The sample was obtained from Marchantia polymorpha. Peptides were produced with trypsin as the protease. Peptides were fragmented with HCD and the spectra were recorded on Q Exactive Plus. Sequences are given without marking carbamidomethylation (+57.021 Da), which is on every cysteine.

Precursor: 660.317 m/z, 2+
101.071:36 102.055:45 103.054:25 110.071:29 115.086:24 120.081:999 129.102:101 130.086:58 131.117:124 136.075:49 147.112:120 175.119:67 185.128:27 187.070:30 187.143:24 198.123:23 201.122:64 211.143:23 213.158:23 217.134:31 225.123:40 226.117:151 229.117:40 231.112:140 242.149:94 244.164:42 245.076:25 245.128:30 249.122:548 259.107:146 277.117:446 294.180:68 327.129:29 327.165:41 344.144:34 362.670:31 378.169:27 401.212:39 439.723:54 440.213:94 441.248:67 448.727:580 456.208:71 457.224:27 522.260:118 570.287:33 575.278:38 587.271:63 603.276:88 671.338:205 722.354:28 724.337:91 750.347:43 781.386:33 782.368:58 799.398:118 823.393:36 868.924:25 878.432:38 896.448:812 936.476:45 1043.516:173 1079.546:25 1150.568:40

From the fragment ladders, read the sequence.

Neutral mass 1318.619 Da (precursor m/z 660.317, 2+).

y series read C-terminus first; origin at water plus a proton (19.018):
y1 147.112: +128.094 = K
y2 294.180: +147.068 = F
y3 441.248: +147.068 = F
y4 570.287: +129.039 = E
y5 671.338: +101.051 = T
y6 799.398: +128.060 = Q
y7 896.448: +97.050 = P
y8 1043.516: +147.068 = F
The whole peptide (MH+) lies 276.11 above the last y ion, matching a gap (could be E + F, in either order)

Start at 1.007 (a proton) and follow the b series from the N-terminus:
b2 277.117: +276.110 = a gap (could be E + F, in either order)
b(n) 750.347: +473.230 = residues left unassigned

What the steps support is [276.110 Da]FPQTEFFK; they leave the rest open.

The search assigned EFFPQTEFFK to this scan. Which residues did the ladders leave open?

276.110 Da is EF, whose residues add up to 276.111.
The whole peptide comes to 1318.623 Da, against 1318.619 measured.

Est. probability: 99%
Fragment matches: imm Q (101.071), a_1 (102.055), imm F (120.081), y_1-H2O (129.102), y_1-NH3 (130.086), y_1 (147.112), int(PQ-CO) (198.123), int(FP-CO) (217.134), int(PQ) (226.117), int(FP) (245.128), a_2 (249.122), b_2-H2O (259.107), b_2 (277.117), y_2 (294.180), y_5-H2O++ (327.165), y_7-H2O++ (439.723), y_7-NH3++ (440.213), y_3 (441.248), y_7++ (448.727), int(PQTE) (456.208), y_8++ (522.260), y_4 (570.287), int(PQTEF) (603.276), y_5 (671.338), b_6 (750.347), y_6-H2O (781.386), y_6-NH3 (782.368), y_6 (799.398), y_7-H2O (878.432), y_7 (896.448), y_8 (1043.516)